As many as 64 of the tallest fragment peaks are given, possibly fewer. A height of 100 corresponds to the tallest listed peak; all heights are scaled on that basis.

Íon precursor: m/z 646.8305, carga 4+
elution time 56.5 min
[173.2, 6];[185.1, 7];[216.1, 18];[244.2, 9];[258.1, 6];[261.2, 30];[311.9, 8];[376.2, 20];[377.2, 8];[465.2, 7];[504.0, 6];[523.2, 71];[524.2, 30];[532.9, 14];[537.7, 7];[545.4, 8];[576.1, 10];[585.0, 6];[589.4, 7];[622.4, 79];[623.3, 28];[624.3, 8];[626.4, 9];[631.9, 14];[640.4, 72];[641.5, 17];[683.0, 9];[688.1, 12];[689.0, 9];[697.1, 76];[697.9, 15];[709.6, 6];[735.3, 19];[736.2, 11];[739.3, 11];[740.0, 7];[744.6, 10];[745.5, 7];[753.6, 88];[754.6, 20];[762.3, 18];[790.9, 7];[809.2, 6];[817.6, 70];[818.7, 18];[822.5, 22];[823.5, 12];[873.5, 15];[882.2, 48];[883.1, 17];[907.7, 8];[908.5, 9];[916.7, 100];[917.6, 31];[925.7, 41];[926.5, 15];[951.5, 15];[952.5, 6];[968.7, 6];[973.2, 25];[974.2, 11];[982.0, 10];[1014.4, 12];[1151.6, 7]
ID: TNIDRLEGDHQLLQESLVFDNK 0.99
PTMs: none
Precursor mass error: +0.0 ppm
Organism: Homo sapiens
Precursor neutral mass: 2583.293 Da
Order taken from the database: T1-N2, I3-D9, N21-K22
Labelled peaks:
  216.1 b2
  244.2 y2-17
  261.2 y2
  311.9 y5^2+
  376.2 y3
  523.2 y4
  524.2 y4 isotope
  545.4 b14^3+
  622.4 y5
  623.3 y5 isotope
  640.4 b11^2+
  688.1 b12-18^2+ or b18^3+
  697.1 b12^2+
  735.3 y6
  736.2 y6 isotope
  753.6 b13^2+
  817.6 b14^2+
  822.5 y7
  823.5 y7 isotope
  882.2 b15^2+
  916.7 b16-18^2+
  925.7 b16^2+
  951.5 y8
  952.5 y8 isotope
  973.2 b17-18^2+
  982.0 b17^2+
  1014.4 b9
  1151.6 b10

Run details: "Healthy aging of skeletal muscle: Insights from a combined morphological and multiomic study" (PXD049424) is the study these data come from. The sample originates from Homo sapiens. Recorded for this sample: material: skeletal muscle biopsy; clinical group: healthy (no neuromuscular disorder); extract: whole tissue protein lysate, tryptic digest. The proteins underwent trypsin digestion. Acquisition details: instrument Orbitrap Fusion Lumos, fragmentation HCD. The fragment scans are low resolution (about ±0.5 m/z).